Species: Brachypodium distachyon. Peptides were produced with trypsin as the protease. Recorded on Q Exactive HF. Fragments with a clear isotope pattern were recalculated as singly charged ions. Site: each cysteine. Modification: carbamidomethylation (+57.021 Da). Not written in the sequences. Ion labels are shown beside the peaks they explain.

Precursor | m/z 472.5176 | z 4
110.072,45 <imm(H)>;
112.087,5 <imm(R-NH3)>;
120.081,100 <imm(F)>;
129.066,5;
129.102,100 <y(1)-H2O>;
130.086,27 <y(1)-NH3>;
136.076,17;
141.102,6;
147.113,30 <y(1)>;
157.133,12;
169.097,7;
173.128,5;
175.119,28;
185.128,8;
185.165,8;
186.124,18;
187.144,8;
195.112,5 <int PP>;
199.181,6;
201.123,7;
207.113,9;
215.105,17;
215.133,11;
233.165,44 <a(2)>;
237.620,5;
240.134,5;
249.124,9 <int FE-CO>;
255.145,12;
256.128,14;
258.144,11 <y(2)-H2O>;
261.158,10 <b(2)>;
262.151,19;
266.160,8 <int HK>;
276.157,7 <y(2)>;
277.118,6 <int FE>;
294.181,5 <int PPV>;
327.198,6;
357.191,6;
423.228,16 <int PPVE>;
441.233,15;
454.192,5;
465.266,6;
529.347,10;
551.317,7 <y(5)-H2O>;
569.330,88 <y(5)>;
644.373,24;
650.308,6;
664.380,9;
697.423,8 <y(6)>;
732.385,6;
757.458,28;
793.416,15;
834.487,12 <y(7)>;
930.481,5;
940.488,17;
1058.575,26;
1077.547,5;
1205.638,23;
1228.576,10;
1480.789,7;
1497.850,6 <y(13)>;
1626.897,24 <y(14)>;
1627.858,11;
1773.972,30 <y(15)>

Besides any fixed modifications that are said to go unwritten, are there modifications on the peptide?
Modifications to report: none.

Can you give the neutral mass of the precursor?
1886.041 Da, found by subtracting 1.00728 from the m/z and multiplying the difference by 4.

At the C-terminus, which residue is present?
It is lysine (K).

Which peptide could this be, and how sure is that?
LFEARPPLEHKPPVEK
Estimated probability: 0.99